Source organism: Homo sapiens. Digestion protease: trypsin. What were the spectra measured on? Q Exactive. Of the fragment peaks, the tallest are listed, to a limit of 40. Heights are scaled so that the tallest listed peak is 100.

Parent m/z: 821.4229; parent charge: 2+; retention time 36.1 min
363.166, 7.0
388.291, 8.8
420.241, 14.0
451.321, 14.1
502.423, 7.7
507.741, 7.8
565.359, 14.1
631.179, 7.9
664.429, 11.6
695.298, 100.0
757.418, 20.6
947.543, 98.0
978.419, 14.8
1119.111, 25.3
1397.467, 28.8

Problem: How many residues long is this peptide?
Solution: It contains 9 residues.

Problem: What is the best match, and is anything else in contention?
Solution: [TMTpro]-DC[Carbamidomethyl]DPGEVNK[TMTpro] [99%]

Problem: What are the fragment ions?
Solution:
b3: 695.298
y6: 947.543
b6: 978.419
y1: 451.321
y2: 565.359
b1: 420.241
y3: 664.429

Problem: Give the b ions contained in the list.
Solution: b1, b3 and b6.

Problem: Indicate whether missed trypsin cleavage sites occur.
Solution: It has none.

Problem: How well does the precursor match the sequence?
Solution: By calculation the m/z is 821.4235, which means an error of -0.8 ppm.